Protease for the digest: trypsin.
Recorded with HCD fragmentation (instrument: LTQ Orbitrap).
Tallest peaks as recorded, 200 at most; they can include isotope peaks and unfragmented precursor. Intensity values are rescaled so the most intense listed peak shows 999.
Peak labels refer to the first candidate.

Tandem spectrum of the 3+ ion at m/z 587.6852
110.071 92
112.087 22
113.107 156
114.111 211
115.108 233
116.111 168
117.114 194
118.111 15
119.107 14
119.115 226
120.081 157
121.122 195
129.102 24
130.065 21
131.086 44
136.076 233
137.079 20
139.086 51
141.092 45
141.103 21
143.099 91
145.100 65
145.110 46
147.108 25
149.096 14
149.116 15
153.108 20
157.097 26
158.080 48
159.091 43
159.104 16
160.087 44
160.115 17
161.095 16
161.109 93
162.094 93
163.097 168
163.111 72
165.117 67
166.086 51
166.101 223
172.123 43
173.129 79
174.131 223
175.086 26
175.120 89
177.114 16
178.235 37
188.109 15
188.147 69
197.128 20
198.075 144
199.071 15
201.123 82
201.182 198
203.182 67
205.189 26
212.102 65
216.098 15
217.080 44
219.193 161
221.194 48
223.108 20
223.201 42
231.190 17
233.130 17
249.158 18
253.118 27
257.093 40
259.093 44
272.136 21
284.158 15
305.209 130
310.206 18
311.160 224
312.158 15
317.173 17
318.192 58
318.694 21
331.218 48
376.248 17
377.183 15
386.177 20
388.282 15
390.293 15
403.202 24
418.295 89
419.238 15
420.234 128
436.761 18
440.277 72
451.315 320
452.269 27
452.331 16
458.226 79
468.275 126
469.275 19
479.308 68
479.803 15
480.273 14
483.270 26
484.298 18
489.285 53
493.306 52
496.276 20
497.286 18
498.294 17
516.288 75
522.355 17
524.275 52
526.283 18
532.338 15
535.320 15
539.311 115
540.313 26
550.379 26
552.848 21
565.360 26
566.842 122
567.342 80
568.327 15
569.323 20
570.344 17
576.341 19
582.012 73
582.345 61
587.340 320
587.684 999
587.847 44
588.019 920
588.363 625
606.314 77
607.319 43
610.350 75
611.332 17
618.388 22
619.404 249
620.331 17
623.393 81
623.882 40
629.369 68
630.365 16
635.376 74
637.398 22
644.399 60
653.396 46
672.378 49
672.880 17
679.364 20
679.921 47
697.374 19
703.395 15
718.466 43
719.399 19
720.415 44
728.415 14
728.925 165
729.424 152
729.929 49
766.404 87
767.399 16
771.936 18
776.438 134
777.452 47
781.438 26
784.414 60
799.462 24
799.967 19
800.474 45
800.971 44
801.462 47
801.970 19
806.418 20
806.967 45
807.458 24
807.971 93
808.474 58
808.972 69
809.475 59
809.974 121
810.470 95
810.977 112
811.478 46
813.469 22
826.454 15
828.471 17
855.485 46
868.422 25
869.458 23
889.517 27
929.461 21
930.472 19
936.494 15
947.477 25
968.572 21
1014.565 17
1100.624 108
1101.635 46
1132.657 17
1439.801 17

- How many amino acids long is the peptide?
  The peptide is 12 residues long.

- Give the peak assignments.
  R-NH3 immonium at 112.087 | reporter at 113.107 | reporter at 114.111 | reporter at 115.108 | reporter at 116.111 | reporter at 117.114 | reporter at 118.111 | reporter at 119.107 | reporter at 119.115 | reporter at 121.122 | y1 at 175.120 | y2-NH3 at 272.136 | whole tag at 305.209 | b3^2 at 331.218 | y3-NH3 at 386.177 | a1 at 390.293 | y3 at 403.202 | b1 at 418.295 | b5^2 at 436.761 | b6-H2O^2 at 484.298 | b6^2 at 493.306 | y4 at 516.288 | b7^2 at 566.842 | b7^2 isotope at 567.342 | prec-NH3^3 at 582.012 | prec-NH3^3 isotope at 582.345 | prec^3 at 587.684 | prec^3 isotope at 588.019 | b8^2 at 623.393 | y5 at 629.369 | b3-NH3 at 644.399 | y11^2 at 672.378 | y11^2 isotope at 672.880 | b9^2 at 679.921 | y6 at 776.438 | b5-NH3 at 855.485 | y7 at 889.517 | b6-NH3 at 968.572 | y9 at 1100.624 | y9 isotope at 1101.635 | b7 at 1132.657

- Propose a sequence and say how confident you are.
  (itraq8)-LSRPNIFILNNR (99%)

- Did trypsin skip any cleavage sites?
  Zero missed sites.

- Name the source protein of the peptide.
  Mitofusin 2 (MFN2, A0AAF6DM48), residues 265 to 276.

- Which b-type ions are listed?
  b1, b3, b5, b6, b7, b8 and b9.